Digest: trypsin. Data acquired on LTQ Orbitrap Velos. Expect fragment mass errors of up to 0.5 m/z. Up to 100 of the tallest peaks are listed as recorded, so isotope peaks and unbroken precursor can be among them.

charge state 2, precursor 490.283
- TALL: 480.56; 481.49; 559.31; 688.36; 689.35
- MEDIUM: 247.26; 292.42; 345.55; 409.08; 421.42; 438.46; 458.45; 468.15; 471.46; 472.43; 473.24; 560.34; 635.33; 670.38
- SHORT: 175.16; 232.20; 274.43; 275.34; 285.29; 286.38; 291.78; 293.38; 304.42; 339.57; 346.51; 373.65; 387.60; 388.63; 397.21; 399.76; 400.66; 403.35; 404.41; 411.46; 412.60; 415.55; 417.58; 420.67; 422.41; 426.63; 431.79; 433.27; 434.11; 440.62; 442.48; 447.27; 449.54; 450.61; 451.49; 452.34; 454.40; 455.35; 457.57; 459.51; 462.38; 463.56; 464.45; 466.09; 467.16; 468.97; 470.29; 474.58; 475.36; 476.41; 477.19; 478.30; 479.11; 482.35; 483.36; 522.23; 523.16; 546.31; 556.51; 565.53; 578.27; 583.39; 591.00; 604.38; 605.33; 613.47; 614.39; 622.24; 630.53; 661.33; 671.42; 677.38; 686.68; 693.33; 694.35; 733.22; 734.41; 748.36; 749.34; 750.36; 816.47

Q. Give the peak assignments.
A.
  232.20 y2 +GR
  458.45 y4 +LL
  559.31 y5 +T
  688.36 y6 +E
  409.08 y7++ +K
  292.42 b2 +YK
  421.42 b3 +E
  522.23 b4 +T
  635.33 b5 +L
  748.36 b6 +L
  670.38 y6-H2O
  275.34 b2-NH3
  481.49 precursor-H2O++
  422.41 b3 13C
  459.51 y4 13C
  560.34 y5 13C
  689.35 y6 13C
  749.34 b6 13C

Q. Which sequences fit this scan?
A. YKETLLGR 0.99

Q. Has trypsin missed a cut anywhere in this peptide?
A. Missed after K2; count 1.

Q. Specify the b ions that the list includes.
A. b2, b3, b4, b5 and b6.